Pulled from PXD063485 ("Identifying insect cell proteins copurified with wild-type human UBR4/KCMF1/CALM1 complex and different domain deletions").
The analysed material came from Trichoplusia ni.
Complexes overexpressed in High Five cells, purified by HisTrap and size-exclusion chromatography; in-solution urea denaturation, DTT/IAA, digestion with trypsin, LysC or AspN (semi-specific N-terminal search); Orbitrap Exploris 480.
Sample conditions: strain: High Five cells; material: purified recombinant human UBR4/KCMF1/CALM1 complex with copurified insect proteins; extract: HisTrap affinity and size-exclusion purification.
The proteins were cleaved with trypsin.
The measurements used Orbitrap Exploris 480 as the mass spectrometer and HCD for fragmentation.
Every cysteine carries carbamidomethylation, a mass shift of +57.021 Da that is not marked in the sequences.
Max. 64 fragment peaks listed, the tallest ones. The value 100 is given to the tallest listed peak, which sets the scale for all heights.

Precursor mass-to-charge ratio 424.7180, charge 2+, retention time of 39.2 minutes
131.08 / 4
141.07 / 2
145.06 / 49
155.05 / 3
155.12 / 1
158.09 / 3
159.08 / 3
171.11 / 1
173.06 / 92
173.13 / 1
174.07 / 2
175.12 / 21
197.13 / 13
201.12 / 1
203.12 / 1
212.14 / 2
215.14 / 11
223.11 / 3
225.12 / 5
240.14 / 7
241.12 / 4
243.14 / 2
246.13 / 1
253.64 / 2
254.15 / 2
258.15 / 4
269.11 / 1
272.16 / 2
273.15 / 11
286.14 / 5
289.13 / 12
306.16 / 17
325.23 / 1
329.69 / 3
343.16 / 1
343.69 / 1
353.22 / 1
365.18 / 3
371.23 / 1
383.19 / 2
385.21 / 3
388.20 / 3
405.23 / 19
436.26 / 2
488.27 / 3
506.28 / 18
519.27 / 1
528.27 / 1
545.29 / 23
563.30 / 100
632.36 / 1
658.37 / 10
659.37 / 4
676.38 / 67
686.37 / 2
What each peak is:
y1: 175.12
y2: 306.16
y3: 405.23
y4: 506.28
y4++: 253.64
y5: 563.30
y6: 676.38
b1: 173.06
b2: 286.14
b3: 343.16
y1-NH3: 158.09
y2-NH3: 289.13
y3-NH3: 388.20
y4-H2O: 488.27
y5-H2O: 545.29
y5-H2O++: 273.15
y6-H2O: 658.37
y6-H2O++: 329.69
a1: 145.06
a2: 258.15
internal GT-CO: 131.08
internal GT-H2O: 141.07
internal GT: 159.08
internal LG: 171.11
internal TV-CO: 173.13
internal TV: 201.12
internal LGT-H2O: 254.15
internal LGT: 272.16
internal LGTV: 371.23
Best match: [Carbamyl]-ELGTVMR
Confidence: 90%
Modified residues: carbamylation on the N-terminus
Elemental formula: C34H61N11O12S
Monoisotopic mass: 847.4222 Da
Explained intensity: 86%
Cleavages seen: 6 of 6
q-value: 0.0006
Measured neutral mass: 847.421 Da